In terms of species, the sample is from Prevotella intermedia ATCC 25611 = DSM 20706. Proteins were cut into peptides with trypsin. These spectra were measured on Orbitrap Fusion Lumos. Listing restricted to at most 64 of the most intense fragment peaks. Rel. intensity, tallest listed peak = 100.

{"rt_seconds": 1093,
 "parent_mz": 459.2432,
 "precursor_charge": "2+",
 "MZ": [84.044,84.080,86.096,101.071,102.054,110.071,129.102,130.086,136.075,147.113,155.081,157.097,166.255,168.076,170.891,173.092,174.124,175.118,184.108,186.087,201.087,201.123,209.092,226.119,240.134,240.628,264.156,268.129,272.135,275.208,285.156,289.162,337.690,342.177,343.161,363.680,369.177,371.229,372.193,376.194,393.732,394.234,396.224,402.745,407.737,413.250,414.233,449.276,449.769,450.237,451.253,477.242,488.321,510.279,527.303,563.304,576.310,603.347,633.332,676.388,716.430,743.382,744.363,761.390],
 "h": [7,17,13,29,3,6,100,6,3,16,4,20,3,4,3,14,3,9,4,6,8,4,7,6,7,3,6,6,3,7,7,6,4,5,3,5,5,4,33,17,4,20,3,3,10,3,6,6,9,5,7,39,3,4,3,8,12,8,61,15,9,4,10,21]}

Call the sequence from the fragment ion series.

In neutral form, the 2+ precursor at m/z 459.2432 has a mass of 916.472 Da.

y fragments, read from the C-terminus, starting with one water and one proton (19.018):
y1 175.118: +156.100 = R
y2 289.162: +114.044 = N
y3 376.194: +87.032 = S
y4 477.242: +101.048 = T
y5 576.310: +99.068 = V
y6 633.332: +57.022 = G
y7 761.390: +128.058 = Q
Intact peptide (MH+) less the final y ion: 156.09 = a gap that could be R, or G + V

b series from the N-terminal end, starting value H+ (1.007):
b? 157.097: +156.090 = a gap that could be R, or G + V
b? 285.156: +128.059 = Q
b? 342.177: +57.021 = G

So far the sequence reads (156.090 Da)QGVTSNR, with masses in place of the unread parts.

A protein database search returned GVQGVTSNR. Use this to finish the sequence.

- GV: calculated 156.090, observed 156.090
The whole peptide comes to 916.473 Da, against 916.472 measured.

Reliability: high
Fragment annotation:
m/z 129.102: a2
m/z 633.332: y6
m/z 477.242: y4
m/z 372.193: y7-H2O^2+
m/z 101.071: imm Q
m/z 761.390: y7
m/z 157.097: b2
m/z 376.194: y3
m/z 576.310: y5
m/z 744.363: y7-NH3
m/z 175.118: y1
m/z 84.044: imm Q-NH3
m/z 285.156: b3
m/z 289.162: y2
m/z 186.087: internal QG
m/z 268.129: b3-NH3
m/z 450.237: precursor-H2O^2+
m/z 342.177: b4
m/z 201.123: internal VT
m/z 272.135: y2-NH3